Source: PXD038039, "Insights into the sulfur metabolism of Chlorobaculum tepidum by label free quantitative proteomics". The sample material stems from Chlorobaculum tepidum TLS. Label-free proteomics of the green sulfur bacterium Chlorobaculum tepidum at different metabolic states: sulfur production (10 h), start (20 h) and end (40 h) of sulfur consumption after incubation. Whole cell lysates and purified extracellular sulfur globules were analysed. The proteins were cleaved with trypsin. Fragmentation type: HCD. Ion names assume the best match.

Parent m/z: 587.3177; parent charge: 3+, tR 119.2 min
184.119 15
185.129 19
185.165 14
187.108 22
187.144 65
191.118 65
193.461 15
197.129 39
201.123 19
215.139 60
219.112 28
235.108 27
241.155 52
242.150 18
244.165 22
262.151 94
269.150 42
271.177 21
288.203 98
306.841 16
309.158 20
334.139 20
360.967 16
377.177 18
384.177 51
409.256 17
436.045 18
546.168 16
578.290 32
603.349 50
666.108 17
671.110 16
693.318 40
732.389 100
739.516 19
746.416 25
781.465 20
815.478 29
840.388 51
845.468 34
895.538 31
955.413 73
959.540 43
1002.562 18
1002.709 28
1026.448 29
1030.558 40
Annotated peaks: y6 (732.389), y2 (262.151), y5 (603.349), y9 (1030.558), y7 (845.468), y3 (377.177)
Proposed peptide: M(ox)KIQNVNAIEILDSR
Confidence: probable
Modified residues: oxidation on M1 | Elemental formula: C74H130N22O25S | Calculated monoisotopic mass: 1758.9298 Da | Mass error: +0.8 ppm | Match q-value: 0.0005 | Protein match: Enolase 1 (eno1, Q8KB35) | Protein positions: 1-15 | Stretches of unproven order: M1-V6, N7-A8, S14-R15